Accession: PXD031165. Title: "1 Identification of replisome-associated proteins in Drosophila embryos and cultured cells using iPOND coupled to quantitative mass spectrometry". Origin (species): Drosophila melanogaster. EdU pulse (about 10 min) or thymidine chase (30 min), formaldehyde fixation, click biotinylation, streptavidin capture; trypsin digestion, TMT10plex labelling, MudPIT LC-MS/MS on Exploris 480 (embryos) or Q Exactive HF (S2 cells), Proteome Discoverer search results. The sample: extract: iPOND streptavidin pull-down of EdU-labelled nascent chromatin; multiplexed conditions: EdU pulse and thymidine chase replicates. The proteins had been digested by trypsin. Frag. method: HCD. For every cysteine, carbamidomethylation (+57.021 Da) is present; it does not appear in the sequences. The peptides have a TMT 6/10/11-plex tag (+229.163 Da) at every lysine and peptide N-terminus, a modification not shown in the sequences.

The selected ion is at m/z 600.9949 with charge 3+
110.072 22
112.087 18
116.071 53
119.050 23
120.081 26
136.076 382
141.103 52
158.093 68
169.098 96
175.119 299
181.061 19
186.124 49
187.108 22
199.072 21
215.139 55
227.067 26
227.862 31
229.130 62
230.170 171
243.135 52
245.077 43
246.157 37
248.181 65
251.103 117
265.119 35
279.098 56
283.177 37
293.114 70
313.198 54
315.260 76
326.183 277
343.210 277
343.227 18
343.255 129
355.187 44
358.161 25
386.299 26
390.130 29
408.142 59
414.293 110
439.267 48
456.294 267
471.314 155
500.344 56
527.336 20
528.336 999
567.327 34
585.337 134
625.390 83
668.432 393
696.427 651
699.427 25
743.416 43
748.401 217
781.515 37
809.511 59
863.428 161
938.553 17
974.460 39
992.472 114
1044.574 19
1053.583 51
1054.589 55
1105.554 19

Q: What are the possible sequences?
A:
  LAGGPAIEDYELPAR: near certain

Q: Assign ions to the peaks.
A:
175.119,y1
246.157,y2
343.210,y3
456.294,y4
585.337,y5
748.401,y6
863.428,y7
992.472,y8
1105.554,y9
343.255,b1
414.293,b2
471.314,b3
528.336,b4
625.390,b5
696.427,b6
809.511,b7
938.553,b8
1053.583,b9
158.093,y1-NH3
229.130,y2-NH3
326.183,y3-NH3
439.267,y4-NH3
567.327,y5-H2O
974.460,y8-H2O
315.260,a1
386.299,a2
500.344,a4
668.432,a6
781.515,a7
141.103,int PA-CO
169.098,int PA
215.139,int IE-CO
227.067,int ED-H2O
243.135,int IE
245.077,int ED
251.103,int DY-CO
265.119,int YE-CO
279.098,int DY
293.114,int YE
358.161,int IED
390.130,int EDY-H2O
408.142,int EDY
112.087,immonium R-NH3
136.076,immonium Y
230.170,whole tag
1054.589,b9 M+1